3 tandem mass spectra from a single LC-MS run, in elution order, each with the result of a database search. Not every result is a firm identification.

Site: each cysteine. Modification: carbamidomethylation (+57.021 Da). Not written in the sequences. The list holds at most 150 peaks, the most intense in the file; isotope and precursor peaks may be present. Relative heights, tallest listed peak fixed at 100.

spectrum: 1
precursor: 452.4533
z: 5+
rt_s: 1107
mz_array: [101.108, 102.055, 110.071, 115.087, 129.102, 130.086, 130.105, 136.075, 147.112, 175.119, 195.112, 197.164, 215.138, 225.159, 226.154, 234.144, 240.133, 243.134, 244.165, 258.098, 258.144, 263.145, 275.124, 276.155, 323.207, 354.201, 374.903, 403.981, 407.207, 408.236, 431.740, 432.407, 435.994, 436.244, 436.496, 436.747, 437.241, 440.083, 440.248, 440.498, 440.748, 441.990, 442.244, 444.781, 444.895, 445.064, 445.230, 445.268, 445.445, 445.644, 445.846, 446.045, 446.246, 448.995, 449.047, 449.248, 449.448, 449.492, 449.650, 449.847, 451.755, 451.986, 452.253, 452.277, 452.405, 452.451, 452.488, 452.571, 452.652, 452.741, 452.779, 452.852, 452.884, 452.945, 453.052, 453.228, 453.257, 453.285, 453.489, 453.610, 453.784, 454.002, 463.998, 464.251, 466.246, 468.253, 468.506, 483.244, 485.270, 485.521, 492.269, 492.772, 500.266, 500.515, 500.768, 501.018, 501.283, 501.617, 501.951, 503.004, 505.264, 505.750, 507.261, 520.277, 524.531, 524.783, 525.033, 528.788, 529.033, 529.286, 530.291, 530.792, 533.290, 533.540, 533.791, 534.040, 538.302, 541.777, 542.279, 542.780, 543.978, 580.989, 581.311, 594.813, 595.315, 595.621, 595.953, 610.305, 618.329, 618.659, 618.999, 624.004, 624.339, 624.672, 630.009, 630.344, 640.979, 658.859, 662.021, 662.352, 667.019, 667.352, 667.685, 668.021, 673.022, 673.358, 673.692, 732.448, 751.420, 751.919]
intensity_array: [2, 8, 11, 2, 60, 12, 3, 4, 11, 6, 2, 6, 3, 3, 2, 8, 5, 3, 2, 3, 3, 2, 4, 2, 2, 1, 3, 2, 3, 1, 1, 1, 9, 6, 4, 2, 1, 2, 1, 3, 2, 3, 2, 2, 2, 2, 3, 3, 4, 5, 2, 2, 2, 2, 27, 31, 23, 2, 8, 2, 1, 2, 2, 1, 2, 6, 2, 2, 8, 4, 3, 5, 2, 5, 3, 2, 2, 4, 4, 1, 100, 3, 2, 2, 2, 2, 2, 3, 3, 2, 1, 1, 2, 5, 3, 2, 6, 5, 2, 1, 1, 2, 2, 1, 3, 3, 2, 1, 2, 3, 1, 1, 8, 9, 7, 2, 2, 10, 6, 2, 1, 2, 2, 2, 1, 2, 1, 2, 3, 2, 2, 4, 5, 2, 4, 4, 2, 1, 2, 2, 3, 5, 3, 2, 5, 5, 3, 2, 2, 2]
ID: KLEEEKGKKEKERQEIEK
ID confidence: 0.99
Also possible: none in contention
Explained intensity: 40%; Protein match: RNA-binding protein 25 (RBM25, P49756)
Peaks accounted for: 129.102 -> y1-H2O, 449.248 -> p-NH3^5+i, 449.047 -> p-NH3^5, 449.448 -> p-NH3^5+2i, 130.086 -> y1-NH3, 147.112 -> y1, 449.650 -> p-NH3^5+3i, 102.055 -> imm E, 452.652 -> p^5+i, 501.283 -> y12^3, 452.451 -> p^5, 501.617 -> y12^3+i, 452.852 -> p^5+2i, 624.339 -> b15^3+i, 673.358 -> y16^3+i, 673.022 -> y16^3, 624.004 -> b15^3, 630.009 -> y15^3, 630.344 -> y15^3+i, 130.105 -> y1-H2O+i, 453.052 -> p^5+3i, 225.159 -> b2-NH3, 483.244 -> b4-NH3, 258.144 -> y2-H2O, 673.692 -> y16^3+2i, 594.813 -> y9^2, 501.951 -> y12^3+2i, 101.108 -> a1, 751.420 -> y12^2, 276.155 -> y2, 624.672 -> b15^3+2i, 538.302 -> b13^3, 466.246 -> y7^2, 580.989 -> b14^3, 500.266 -> b4, 751.919 -> y12^2+i, 658.859 -> y10^2, 543.978 -> y13^3, 595.315 -> y9^2+i, 354.201 -> b3-NH3

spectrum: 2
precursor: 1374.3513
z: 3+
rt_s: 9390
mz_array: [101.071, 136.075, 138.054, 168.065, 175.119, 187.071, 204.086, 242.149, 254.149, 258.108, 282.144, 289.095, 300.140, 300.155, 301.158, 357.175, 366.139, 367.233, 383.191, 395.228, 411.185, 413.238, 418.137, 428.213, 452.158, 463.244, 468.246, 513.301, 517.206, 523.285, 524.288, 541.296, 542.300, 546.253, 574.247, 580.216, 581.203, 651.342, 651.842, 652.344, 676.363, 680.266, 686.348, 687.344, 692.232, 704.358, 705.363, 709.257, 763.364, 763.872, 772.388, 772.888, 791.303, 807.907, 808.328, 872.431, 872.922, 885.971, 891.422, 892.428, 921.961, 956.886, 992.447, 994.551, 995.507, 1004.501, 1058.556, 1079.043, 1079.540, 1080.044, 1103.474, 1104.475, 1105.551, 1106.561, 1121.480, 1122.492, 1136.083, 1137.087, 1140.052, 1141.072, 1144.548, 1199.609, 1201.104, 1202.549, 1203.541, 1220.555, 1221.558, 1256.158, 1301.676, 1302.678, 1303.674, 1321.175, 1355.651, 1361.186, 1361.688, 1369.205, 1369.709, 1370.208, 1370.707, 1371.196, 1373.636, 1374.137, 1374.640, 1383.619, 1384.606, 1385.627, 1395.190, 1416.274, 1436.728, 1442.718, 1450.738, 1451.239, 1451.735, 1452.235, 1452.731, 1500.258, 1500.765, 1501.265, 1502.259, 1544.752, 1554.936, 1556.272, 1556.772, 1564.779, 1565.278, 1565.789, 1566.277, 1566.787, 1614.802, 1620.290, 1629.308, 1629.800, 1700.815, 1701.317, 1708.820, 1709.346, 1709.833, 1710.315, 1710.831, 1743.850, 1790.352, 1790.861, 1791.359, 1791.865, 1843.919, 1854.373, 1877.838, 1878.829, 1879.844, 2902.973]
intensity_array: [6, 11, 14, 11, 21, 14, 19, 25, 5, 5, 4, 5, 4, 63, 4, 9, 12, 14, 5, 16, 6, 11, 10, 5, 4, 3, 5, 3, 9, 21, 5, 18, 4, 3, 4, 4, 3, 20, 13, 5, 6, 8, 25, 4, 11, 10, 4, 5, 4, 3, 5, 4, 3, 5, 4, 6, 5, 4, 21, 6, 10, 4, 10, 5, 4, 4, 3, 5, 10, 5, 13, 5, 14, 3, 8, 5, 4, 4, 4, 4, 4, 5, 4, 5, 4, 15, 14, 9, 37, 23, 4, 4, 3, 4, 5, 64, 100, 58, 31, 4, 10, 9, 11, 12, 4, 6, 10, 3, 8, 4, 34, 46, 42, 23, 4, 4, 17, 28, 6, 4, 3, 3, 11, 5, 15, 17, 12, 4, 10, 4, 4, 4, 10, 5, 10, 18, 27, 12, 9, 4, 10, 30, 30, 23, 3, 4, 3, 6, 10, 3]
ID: EGILQYCQEVYPELQITNVVEANQPVTIQNWCKR with an M+1 precursor
ID confidence: 0.90
Also possible: none in contention
Explained intensity: 74%; Protein match: Amyloid-beta precursor protein (APP, P05067)
Peaks accounted for: 1369.709 -> y23^2+i, 1369.205 -> y23^2, 300.155 -> b3, 1370.208 -> y23^2+2i, 1451.239 -> y24^2+i, 1451.735 -> y24^2+2i, 1301.676 -> y10, 1450.738 -> y24^2, 1370.707 -> y23^2+3i, 1791.359 -> y29^2+2i, 1790.861 -> y29^2+i, 1501.265 -> y25^2+2i, 242.149 -> int LQ, 686.348 -> b6-H2O, 1791.865 -> y29^2+3i, 1302.678 -> y10+i, 1452.235 -> y24^2+3i, 523.285 -> b5-H2O, 891.422 -> y6, 175.119 -> y1, 651.342 -> y10^2, 541.296 -> b5, 1500.765 -> y25^2+i, 1565.789 -> y26^2+2i, 395.228 -> b4-H2O, 1220.555 -> b10, 1565.278 -> y26^2+i, 187.071 -> b2, 1221.558 -> b10+i, 1105.551 -> y8, 651.842 -> y10^2+i, 1103.474 -> b9-H2O, 1383.619 -> b11, 413.238 -> b4, 136.075 -> imm Y, 1556.772 -> y26-NH3^2+i, 921.961 -> y15^2, 1614.802 -> y13, 1079.540 -> y18^2+i, 992.447 -> b8, 418.137 -> int CQE, 1790.352 -> y29^2, 1708.820 -> y28^2, 704.358 -> b6, 517.206 -> int CQEV, 1256.158 -> y21^2, 357.175 -> int QEV, 1121.480 -> b9, 892.428 -> y6+i, 872.431 -> y14^2, 676.363 -> a6, 101.071 -> imm Q, 468.246 -> int PELQ, 652.344 -> y10^2+2i, 1122.492 -> b9+i, 1104.475 -> b9-H2O+i, 1079.043 -> y18^2, 772.388 -> y12^2, 1199.609 -> y20^2, 1202.549 -> b10-H2O, 1080.044 -> y18^2+2i, 289.095 -> int CQ, 1564.779 -> y26^2, 807.907 -> y13^2, 524.288 -> b5-H2O+i, 258.108 -> int QE, 763.364 -> y5, 705.363 -> b6+i, 1500.258 -> y25^2, 282.144 -> b3-H2O, 580.216 -> int QYCQ, 1303.674 -> y10+2i, 1004.501 -> y7, 542.300 -> b5+i, 1620.290 -> y27-NH3^2, 1743.850 -> y14, 301.158 -> b3+i, 1854.373 -> y30^2, 452.158 -> int QYC, 772.888 -> y12^2+i, 1106.561 -> y8+i, 581.203 -> int YCQE, 463.244 -> y3, 513.301 -> a5, 1556.272 -> y26-NH3^2

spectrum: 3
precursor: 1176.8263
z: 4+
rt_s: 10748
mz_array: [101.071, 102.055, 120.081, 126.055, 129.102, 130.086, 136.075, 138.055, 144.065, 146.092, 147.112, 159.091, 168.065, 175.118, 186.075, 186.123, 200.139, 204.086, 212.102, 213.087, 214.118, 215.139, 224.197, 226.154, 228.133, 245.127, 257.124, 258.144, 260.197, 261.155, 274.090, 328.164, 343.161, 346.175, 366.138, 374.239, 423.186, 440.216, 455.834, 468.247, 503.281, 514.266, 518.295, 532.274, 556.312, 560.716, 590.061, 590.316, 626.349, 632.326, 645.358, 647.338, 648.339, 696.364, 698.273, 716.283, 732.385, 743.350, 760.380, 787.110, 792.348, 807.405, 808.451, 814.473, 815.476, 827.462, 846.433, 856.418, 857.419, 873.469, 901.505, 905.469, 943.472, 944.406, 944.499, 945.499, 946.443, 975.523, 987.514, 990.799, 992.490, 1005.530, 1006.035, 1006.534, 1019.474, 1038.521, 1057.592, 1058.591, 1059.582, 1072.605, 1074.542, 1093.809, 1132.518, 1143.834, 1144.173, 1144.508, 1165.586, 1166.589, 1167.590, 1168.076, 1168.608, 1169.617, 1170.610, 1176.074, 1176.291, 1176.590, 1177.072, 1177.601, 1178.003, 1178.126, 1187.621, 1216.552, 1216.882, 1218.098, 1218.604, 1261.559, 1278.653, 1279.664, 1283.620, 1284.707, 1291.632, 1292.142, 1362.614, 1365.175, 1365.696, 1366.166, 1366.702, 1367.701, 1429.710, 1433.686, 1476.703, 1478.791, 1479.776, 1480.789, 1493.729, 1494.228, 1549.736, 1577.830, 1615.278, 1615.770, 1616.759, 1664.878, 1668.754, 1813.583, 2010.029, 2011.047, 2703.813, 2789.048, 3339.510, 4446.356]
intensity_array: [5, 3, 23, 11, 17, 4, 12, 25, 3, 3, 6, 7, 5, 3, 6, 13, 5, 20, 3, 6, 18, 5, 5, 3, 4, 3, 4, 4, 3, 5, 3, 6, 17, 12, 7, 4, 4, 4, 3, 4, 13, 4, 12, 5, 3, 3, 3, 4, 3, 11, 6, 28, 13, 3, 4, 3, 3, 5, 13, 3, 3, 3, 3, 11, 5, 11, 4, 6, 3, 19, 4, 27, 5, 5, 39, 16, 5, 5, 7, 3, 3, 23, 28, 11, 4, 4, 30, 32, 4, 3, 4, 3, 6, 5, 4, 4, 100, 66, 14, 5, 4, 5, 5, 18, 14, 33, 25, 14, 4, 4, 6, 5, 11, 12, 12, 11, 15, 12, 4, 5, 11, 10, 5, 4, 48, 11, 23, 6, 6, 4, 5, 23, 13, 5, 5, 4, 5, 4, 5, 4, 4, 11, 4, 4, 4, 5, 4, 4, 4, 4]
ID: KEFLEPDSWETLDQQQ(+0.98)FFTEEELKEYENIIALQENELK
ID confidence: 0.45
Also possible: KEFLEPDSWETLDQQQFFTEEELKEYENIIALQENELK with an M+1 precursor [0.30]; KEFLEPDSWETLDQQ(+0.98)QFFTEEELKEYENIIALQENELK [0.15]
Protein match: Nucleobindin-2 (NUCB2, P80303)
Peaks accounted for for the leading candidate: 944.499 -> y8, 1058.591 -> y9+i, 1057.592 -> y9, 647.338 -> b5, 120.081 -> imm F, 873.469 -> y7, 129.102 -> y1-H2O, 945.499 -> y8+i, 760.380 -> y6, 648.339 -> b5+i, 503.281 -> y4, 136.075 -> imm Y, 518.295 -> b4, 1218.098 -> y20^2, 1218.604 -> y20^2+i, 1261.559 -> b10, 1291.632 -> y21^2, 632.326 -> y5, 1216.882 -> b29^3+i, 1292.142 -> y21^2+i, 159.091 -> imm W, 147.112 -> y1, 1132.518 -> b9, 1429.710 -> y23^2, 1493.729 -> y24^2, 1216.552 -> b29^3, 1362.614 -> b11, 101.071 -> imm Q, 1615.278 -> y26^2, 1284.707 -> y11, 743.350 -> y6-NH3, 946.443 -> b8, 1494.228 -> y24^2+i, 1365.175 -> y22^2, 130.086 -> y1-NH3, 1615.770 -> y26^2+i, 258.144 -> b2, 260.197 -> y2, 102.055 -> imm E, 716.283 -> int PDSWET

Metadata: The sample comes from Homo sapiens. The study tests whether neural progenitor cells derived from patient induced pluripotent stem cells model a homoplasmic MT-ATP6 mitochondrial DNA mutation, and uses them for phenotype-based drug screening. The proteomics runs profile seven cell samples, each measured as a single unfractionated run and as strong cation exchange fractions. Enzyme: trypsin. Acquired with HCD fragmentation.